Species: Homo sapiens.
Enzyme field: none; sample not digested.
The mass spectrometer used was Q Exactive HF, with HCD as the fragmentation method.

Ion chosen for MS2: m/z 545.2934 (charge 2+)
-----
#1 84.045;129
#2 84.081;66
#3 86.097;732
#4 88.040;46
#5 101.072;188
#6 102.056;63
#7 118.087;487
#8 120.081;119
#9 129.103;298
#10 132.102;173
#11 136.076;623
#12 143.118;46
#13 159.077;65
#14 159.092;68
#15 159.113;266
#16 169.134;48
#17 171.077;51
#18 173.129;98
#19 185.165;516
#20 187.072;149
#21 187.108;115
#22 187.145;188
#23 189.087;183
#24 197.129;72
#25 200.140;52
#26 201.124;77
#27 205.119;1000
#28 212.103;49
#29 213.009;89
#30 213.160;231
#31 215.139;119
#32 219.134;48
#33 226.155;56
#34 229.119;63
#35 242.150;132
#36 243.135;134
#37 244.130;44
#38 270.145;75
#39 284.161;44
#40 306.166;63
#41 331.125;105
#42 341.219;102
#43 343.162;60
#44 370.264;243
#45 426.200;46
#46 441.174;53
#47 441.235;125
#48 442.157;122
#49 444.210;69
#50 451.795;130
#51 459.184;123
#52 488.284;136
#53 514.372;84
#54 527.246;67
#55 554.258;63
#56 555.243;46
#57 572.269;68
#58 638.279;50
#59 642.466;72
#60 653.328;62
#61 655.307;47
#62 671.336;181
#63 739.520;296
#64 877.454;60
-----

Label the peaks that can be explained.
118.087: y1
205.119: y2
306.166: y3
213.160: b2
341.219: b3
671.336: b6
187.108: y2-H2O
653.328: b6-H2O
185.165: a2
331.125: int(TND)
343.162: int(NDL)
444.210: int(TNDL)
459.184: int(QTND)
84.045: immonium Q-NH3
86.097: immonium L/I
88.040: immonium D
101.072: immonium Q

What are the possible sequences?
VLQTNDLTSV
Match confidence: 99%

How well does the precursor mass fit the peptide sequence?
With a calculated m/z of 545.2930, the error comes to +0.8 ppm.

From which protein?
Microspherule protein 1 (MCRS1, Q96EZ8), residues 147 to 156.